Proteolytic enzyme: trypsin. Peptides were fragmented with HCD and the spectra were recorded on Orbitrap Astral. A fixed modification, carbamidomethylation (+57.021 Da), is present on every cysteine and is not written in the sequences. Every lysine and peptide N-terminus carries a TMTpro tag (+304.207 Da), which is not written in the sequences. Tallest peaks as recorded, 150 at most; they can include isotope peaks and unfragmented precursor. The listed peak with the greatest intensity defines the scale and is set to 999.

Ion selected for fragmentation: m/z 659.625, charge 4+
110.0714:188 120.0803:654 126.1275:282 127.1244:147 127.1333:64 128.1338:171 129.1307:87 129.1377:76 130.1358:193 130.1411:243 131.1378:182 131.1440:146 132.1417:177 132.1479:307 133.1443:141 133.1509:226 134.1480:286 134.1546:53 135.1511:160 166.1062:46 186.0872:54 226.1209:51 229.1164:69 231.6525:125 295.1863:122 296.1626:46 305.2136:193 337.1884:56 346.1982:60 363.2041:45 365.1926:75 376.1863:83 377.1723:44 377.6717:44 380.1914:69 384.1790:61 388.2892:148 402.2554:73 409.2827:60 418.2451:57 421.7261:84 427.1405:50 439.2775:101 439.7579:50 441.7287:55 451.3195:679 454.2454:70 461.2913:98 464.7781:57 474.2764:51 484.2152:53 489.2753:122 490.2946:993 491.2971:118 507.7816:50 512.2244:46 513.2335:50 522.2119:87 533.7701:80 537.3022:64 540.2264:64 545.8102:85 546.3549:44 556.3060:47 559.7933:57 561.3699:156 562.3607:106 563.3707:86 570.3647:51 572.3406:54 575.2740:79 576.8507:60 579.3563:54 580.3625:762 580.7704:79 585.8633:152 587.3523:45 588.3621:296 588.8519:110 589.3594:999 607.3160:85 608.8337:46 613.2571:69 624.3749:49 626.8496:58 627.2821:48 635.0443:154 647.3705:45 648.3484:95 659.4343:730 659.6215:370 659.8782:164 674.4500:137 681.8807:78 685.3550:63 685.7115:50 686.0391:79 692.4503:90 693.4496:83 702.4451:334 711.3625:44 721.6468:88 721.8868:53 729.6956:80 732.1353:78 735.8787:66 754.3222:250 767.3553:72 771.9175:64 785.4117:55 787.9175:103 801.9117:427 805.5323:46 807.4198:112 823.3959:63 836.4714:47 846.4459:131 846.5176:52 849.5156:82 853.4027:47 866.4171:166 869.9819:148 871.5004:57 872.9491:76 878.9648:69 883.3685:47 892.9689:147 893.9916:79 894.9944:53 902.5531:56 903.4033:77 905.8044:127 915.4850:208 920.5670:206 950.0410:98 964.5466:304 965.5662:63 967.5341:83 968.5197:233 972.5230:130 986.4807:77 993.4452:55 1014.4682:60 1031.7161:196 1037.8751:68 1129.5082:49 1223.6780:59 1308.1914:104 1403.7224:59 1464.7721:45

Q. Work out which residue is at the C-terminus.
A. It is lysine (K).

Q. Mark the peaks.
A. 110.0714 (imm H) | 120.0803 (imm F) | 126.1275 (reporter ion) | 127.1244 (reporter ion) | 127.1333 (reporter ion) | 128.1338 (reporter ion) | 129.1307 (reporter ion) | 129.1377 (reporter ion) | 130.1358 (reporter ion) | 130.1411 (reporter ion) | 131.1378 (reporter ion) | 131.1440 (reporter ion) | 132.1417 (reporter ion) | 132.1479 (reporter ion) | 133.1443 (reporter ion) | 133.1509 (reporter ion) | 134.1480 (reporter ion) | 134.1546 (reporter ion) | 135.1511 (reporter ion) | 229.1164 (internal DL) | 305.2136 (cleaved tag) | 365.1926 (internal HLN) | 376.1863 (internal LFD) | 380.1914 (internal EHL) | 427.1405 (internal CEH) | 451.3195 (y1) | 490.2946 (b2) | 491.2971 (b2 13C) | 537.3022 (y15++++) | 540.2264 (internal CEHL) | 561.3699 (a3) | 562.3607 (y2-H2O) | 572.3406 (b3-NH3) | 576.8507 (y7-H2O++) | 580.3625 (y2) | 585.8633 (y7++) | 589.3594 (b3) | 659.6215 (precursor++++) | 659.8782 (precursor++++ 13C) | 674.4500 (a4) | 702.4451 (b4) | 721.8868 (y9-NH3++) | 801.9117 (b11++) | 836.4714 (y11++) | 849.5156 (b5) | 893.9916 (y12++) | 902.5531 (y5-H2O) | 915.4850 (b13++) | 920.5670 (y5) | 964.5466 (b6) | 967.5341 (y13++)

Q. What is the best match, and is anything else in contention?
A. GQVLFDLVCEHLNLLEK (confidence 0.99)